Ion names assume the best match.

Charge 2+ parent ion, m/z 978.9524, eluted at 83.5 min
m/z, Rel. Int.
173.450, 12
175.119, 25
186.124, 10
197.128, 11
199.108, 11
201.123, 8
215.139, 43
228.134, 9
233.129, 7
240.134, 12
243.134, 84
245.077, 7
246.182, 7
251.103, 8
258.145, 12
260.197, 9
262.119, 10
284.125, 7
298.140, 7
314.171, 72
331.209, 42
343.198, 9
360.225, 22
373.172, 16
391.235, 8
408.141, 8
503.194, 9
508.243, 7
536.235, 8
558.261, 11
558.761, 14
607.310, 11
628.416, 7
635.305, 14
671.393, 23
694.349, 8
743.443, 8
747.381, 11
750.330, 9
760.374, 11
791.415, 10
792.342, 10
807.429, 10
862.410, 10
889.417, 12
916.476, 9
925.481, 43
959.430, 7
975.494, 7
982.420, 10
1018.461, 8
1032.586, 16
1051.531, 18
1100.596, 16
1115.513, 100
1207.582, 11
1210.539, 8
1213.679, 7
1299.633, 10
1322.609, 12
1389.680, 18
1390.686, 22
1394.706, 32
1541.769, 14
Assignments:
* 246.182 = y2 +VK
* 360.225 = y3 +N
* 747.381 = y6 +C(+57.02)NI
* 862.410 = y7 +D
* 975.494 = y8 +L
* 1207.582 = y10 +TM
* 1322.609 = y11 +D
* 258.145 = b2 +KE
* 373.172 = b3 +D
* 536.235 = b4 +Y
* 635.305 = b5 +V
* 750.330 = b6 +D
* 982.420 = b8 +TM
* 1210.539 = b10 +LD
* 343.198 = y3-NH3
* 240.134 = b2-H2O
* 508.243 = a4
* 607.310 = a5
Likeliest peptide: KEDYVDTMLDC(+57.02)NINVK (prob. 0.99)
Modifications: carbamidomethylation on C11
Elemental formula: C82H133N21O30S2
Mass error: -3.4 ppm
Cleavages seen: 10 of 15
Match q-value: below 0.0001

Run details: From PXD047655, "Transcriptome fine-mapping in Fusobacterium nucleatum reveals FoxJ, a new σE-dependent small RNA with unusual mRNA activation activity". The specimen is from Fusobacterium nucleatum subsp. nucleatum ATCC 23726. Experimental condition: strain: ATCC 23726; material: cells; genome: NZ_CP028109.1. enzyme=trypsin. Spectra were recorded on Orbitrap Fusion using HCD fragmentation.